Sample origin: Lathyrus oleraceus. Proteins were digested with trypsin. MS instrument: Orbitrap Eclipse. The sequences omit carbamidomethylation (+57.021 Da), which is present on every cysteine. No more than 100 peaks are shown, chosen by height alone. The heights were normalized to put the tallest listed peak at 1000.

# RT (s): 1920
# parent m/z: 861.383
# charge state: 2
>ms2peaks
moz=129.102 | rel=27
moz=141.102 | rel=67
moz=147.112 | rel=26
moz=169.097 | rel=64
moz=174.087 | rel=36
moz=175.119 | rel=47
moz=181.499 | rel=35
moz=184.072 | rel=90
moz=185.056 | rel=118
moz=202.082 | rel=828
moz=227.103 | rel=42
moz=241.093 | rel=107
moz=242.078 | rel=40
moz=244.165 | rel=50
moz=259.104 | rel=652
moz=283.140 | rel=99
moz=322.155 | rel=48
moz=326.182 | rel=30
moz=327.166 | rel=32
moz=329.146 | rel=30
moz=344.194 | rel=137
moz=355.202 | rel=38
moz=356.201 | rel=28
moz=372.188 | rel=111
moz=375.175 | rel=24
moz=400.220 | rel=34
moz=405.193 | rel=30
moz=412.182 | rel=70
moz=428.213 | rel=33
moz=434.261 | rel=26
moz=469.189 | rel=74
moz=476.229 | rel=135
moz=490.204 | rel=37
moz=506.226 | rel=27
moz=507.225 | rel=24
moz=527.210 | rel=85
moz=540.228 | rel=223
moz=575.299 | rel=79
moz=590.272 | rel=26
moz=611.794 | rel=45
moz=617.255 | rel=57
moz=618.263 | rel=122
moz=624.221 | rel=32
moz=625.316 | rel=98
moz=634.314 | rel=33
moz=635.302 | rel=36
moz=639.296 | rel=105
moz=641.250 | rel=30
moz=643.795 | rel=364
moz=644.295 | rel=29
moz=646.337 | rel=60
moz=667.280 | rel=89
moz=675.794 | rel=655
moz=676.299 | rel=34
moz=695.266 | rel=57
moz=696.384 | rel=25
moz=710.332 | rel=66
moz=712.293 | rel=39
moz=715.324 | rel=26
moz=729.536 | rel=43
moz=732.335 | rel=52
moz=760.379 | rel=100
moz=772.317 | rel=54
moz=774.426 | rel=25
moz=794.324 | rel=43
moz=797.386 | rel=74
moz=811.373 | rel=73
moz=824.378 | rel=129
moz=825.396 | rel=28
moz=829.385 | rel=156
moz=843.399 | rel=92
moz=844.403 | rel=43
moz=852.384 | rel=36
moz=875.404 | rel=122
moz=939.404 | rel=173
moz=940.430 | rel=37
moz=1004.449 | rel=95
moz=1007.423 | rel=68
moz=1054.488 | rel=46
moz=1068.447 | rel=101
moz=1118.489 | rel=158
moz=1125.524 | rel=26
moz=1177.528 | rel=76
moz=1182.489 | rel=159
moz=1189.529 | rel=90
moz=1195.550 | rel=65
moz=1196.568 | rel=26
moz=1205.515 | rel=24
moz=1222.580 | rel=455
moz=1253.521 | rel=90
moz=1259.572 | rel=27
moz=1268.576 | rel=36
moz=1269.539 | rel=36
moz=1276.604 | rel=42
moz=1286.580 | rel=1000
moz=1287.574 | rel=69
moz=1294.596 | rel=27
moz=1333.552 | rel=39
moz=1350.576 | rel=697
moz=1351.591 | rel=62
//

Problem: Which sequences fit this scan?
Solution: NSGLPANEDNAVAM(ox)M(ox)R
Confidence: 99%

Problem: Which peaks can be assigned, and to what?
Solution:
internal PA-CO	141.102
internal PA	169.097
a2	174.087
y1	175.119
b2-H2O	184.072
b2-NH3	185.056
b2	202.082
b3-H2O	241.093
b3-NH3	242.078
b3	259.104
internal PAN	283.140
y2	322.155
a4	344.194
b4	372.188
y3-CH4SO	405.193
internal PANE	412.182
y3	469.189
y4-CH4SO	476.229
internal PANED	527.210
y4	540.228
y5-CH4SO	575.299
y11-H2O++	618.263
y5	639.296
internal PANEDN	641.250
y12-CH4SO++	643.795
y12-CH4SO++ iso1	644.295
y6-CH4SO	646.337
y12-NH3++	667.280
y12++	675.794
y12++ iso1	676.299
y6	710.332
y13++	732.335
y7-CH4SO	760.379
y7	824.378
p-CH4SO++	829.385
p-H2O++	852.384
y8-CH4SO	875.404
y8	939.404
y9-CH4SO	1004.449
y9	1068.447
y10-CH4SO	1118.489
y10	1182.489
y11-CH4SO	1189.529
y11	1253.521
y12-CH4SO	1286.580
y12-CH4SO iso1	1287.574
y12-NH3	1333.552
y12	1350.576
y12 iso1	1351.591

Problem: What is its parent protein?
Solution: EF-hand domain-containing protein (KIW84_065015, A0A9D4WFK9, Pisum sativum), residues 454 to 469.

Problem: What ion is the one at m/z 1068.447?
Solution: The ion y9 gives the peak at m/z 1068.447; it corresponds to the last 9 residues (EDNAVAMMR), charge 1+.

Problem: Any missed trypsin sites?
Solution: The peptide contains none.